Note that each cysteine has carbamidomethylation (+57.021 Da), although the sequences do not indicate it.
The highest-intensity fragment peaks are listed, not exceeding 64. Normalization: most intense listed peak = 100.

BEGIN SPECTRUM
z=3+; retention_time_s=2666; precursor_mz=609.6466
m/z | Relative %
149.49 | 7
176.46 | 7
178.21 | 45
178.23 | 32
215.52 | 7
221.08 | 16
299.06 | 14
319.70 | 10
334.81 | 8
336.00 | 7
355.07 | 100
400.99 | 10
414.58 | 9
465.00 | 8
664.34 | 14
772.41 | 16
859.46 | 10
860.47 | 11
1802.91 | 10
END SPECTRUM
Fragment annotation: 772.41 -> y(7); 664.34 -> y(11)^2; 860.47 -> y(8)+i; 859.46 -> y(8)
Interpretation: LGAGGGSPEK(+114.04)SPSAQELK
Match confidence: uncertain

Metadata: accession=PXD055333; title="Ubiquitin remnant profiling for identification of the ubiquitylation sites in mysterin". Species of origin: Homo sapiens. Experimental condition: strain: HEK293T; material: cells; genotype: mysterin RING finger and RZ finger mutant (H4014N/H4509A) overexpression; extract: K-ε-GG ubiquitin remnant peptide enrichment. Digest: trypsin. Instrument = Orbitrap Fusion Lumos; fragmentation = HCD.